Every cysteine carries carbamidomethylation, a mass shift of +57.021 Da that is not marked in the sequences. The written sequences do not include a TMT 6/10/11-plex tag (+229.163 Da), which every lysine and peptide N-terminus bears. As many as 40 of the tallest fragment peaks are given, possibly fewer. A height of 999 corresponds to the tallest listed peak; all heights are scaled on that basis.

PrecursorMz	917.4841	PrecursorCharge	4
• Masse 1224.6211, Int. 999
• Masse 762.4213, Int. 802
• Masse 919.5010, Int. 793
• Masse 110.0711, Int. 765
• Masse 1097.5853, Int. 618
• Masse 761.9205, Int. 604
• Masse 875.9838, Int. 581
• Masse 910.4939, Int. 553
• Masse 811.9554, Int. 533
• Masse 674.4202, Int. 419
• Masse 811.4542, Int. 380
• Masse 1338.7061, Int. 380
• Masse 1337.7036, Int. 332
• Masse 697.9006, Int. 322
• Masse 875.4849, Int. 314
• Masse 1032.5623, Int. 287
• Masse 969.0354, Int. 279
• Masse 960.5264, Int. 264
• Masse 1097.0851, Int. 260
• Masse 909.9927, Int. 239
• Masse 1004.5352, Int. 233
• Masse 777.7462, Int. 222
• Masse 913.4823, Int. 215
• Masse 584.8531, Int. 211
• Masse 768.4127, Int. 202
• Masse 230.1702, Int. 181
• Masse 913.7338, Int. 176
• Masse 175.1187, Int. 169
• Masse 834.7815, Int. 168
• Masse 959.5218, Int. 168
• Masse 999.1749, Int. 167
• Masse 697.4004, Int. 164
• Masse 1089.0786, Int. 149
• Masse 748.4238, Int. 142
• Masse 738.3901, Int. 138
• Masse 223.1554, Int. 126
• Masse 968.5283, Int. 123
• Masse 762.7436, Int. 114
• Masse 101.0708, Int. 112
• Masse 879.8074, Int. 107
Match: ELLREPLSPEEVQSVQEHLGYQSDSLLSVR - high, 90%
Chemical formula: C157[13C]4H261N42[15N]O54; Precursor mass error: -0.8 ppm; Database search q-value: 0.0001; Source protein: Anamorsin (CIAPIN1, A0ABI7VW82); Species: Felis catus
Ion assignments: [(175.1187, "y1 +R"), (674.4202, "y6"), (1004.5352, "y9 +QSD"), (1224.6211, "y11 +GY"), (1337.7036, "y12 +L"), (697.4004, "b10^2+"), (761.9205, "b11^2+ +E"), (811.4542, "b12^2+ +V"), (875.4849, "b13^2+ +Q"), (968.5283, "b15^2+ +SV"), (1032.5623, "b16^2+ +Q"), (1097.0851, "b17^2+ +E"), (909.9927, "b14-18^2+"), (910.4939, "b14-17^2+"), (959.5218, "b15-18^2+"), (101.0708, "imm Q"), (110.0711, "imm H"), (230.1702, "cleaved tag"), (762.4213, "b11^2+ 13C"), (811.9554, "b12^2+ 13C"), (875.9838, "b13^2+ 13C"), (969.0354, "b15^2+ 13C"), (1097.5853, "b17^2+ 13C"), (1338.7061, "y12 13C")]

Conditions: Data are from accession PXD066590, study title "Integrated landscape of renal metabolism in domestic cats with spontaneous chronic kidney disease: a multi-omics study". The sample under study is from Felis catus. Sample details: material: kidney medulla. Peptides were generated by digestion with trypsin. Instrument | Orbitrap Fusion Lumos.